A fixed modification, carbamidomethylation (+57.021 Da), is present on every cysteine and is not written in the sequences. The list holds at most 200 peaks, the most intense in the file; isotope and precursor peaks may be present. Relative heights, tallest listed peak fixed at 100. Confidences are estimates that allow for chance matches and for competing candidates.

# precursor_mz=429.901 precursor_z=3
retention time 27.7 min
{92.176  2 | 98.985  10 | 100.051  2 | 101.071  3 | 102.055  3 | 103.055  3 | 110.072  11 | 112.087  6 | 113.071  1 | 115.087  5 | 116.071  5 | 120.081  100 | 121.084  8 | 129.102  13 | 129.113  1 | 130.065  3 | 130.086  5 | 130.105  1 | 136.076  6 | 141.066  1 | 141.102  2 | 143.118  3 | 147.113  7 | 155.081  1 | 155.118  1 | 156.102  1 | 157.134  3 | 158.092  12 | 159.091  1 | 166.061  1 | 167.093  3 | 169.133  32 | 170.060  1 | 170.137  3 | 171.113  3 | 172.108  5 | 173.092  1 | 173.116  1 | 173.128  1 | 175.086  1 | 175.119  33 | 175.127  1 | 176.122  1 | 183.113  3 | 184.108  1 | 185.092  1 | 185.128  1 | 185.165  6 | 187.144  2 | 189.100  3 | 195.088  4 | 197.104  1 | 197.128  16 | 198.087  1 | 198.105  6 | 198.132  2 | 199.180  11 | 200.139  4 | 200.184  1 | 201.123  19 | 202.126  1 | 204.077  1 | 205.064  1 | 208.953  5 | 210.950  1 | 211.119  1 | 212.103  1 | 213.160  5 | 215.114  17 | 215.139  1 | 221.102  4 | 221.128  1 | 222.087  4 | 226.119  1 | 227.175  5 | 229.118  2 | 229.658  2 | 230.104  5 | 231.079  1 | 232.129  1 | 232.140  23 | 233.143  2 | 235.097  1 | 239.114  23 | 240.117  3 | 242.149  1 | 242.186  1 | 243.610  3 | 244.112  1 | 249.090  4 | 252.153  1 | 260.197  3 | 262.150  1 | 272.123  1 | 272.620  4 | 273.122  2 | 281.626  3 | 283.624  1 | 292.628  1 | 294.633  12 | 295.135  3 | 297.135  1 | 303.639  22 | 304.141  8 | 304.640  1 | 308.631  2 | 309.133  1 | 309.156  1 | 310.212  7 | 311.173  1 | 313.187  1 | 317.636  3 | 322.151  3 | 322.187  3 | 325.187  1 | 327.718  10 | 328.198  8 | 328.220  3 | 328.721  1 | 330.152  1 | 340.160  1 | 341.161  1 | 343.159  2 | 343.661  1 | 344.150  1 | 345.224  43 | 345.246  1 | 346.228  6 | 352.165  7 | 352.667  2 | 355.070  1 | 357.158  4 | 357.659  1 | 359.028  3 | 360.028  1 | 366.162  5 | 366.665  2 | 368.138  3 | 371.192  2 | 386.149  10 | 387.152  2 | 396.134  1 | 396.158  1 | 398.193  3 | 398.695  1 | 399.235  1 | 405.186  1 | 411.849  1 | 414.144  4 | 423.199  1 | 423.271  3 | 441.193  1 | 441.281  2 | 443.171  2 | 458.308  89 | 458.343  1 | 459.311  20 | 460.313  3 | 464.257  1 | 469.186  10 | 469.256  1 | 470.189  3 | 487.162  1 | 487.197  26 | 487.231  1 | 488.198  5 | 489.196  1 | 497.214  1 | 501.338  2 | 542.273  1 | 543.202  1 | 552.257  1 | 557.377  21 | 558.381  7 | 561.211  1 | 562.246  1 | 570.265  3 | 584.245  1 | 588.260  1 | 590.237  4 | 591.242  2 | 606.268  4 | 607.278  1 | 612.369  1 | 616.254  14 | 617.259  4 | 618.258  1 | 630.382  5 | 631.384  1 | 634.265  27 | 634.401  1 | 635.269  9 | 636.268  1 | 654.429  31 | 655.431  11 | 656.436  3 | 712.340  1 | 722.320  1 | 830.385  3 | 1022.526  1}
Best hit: THM(+15.99)TFPVLLGR 99%
Intensity explained: 70%; Protein: Lipoprotein (VSAL_II0788, B6ES57); Protein's organism: Aliivibrio salmonicida; Observed mass: 1286.681 Da; Order not shown by the fragments: T1-H2
Assigned peaks:
| m/z | ion |
|---|---|
| 110.072 | imm. H |
| 112.087 | imm. R-17 |
| 120.081 | imm. F |
| 121.084 | imm. F isotope |
| 129.113 | imm. R |
| 143.118 | internal LG-28 |
| 158.092 | y1-17 |
| 169.133 | internal PV-28 |
| 170.137 | internal PV-28 isotope |
| 171.113 | internal LG |
| 173.116 | y3^2+ |
| 175.119 | y1 |
| 176.122 | y1 isotope |
| 185.165 | internal VL-28 |
| 197.128 | internal PV |
| 198.132 | internal PV isotope |
| 199.180 | internal LL-28 |
| 200.184 | internal LL-28 isotope |
| 211.119 | a2 |
| 213.160 | internal VL |
| 215.114 | y2-17 |
| 221.102 | b2-18 |
| 227.175 | internal LL |
| 229.658 | y4^2+ |
| 231.079 | internal M(+15.99)T-18 |
| 232.140 | y2 |
| 233.143 | y2 isotope |
| 235.097 | b4-18^2+ |
| 239.114 | b2 |
| 240.117 | b2 isotope |
| 249.090 | internal M(+15.99)T |
| 308.631 | b5-18^2+ |
| 309.133 | b5-18^2+ isotope |
| 310.212 | internal PVL |
| 317.636 | b5^2+ |
| 322.151 | b3-64 |
| 327.718 | y6^2+ |
| 328.198 | y3-17 |
| 328.220 | y6^2+ isotope |
| 328.721 | y6^2+ 2nd isotope |
| 345.224 | y3 |
| 346.228 | y3 isotope |
| 357.158 | b6-18^2+ |
| 357.659 | b6-18^2+ isotope |
| 366.162 | b6^2+ |
| 366.665 | b6^2+ isotope |
| 368.138 | b3-18 |
| 386.149 | b3 |
| 387.152 | b3 isotope |
| 396.158 | internal M(+15.99)TF |
| 423.199 | b4-64 |
| 441.281 | y4-17 |
| 458.308 | y4 |
| 459.311 | y4 isotope |
| 460.313 | y4 2nd isotope |
| 469.186 | b4-18 |
| 470.189 | b4-18 isotope |
| 487.197 | b4 |
| 488.198 | b4 isotope |
| 557.377 | y5 |
| 558.381 | y5 isotope |
| 570.265 | b5-64 |
| 606.268 | a5 |
| 616.254 | b5-18 |
| 617.259 | b5-18 isotope |
| 618.258 | b5-18 2nd isotope |
| 634.265 | b5 |
| 635.269 | b5 isotope |
| 636.268 | b5 2nd isotope |
| 654.429 | y6 |
| 655.431 | y6 isotope |
| 656.436 | y6 2nd isotope |
| 830.385 | b7 |

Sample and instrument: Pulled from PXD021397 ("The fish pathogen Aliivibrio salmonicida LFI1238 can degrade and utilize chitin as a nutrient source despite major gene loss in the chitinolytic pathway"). Taxon: Aliivibrio salmonicida LFI1238. The sample was digested using trypsin. These are HCD spectra acquired on Q Exactive.